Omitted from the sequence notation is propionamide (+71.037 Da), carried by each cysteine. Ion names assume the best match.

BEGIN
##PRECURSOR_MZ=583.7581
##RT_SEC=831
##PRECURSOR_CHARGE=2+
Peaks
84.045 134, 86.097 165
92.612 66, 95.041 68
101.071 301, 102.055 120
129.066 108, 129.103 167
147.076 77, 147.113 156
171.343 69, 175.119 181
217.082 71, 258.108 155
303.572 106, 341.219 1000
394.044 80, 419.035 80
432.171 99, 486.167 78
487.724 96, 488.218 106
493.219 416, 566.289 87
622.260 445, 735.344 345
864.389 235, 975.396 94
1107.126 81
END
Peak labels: 175.119 is y1 +R | 493.219 is y4 +GSC | 622.260 is y5 +E | 735.344 is y6 +L | 864.389 is y7 +E | 432.171 is b4 | 487.724 is y8-18^2 | 147.076 is a2 | 258.108 is int(QE) | 84.045 is immonium E-18 | 86.097 is immonium L/I | 101.071 is immonium Q | 102.055 is immonium E
First choice: SSQELEGSCR [confident]
Elemental formula: C44H75N15O20S; Theoretical neutral mass: 1165.5034 Da; Cleavages seen: 5 of 9; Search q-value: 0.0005; Precursor neutral mass: 1165.502 Da

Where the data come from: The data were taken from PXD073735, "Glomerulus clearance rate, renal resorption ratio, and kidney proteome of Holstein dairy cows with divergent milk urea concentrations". Sample origin: Bos taurus. Sample details: strain: German Holstein; material: kidney cortex and medulla; medium: total mixed ration, 15% crude protein. Peptides were generated by digestion with trypsin. The instrument was Q Exactive HF.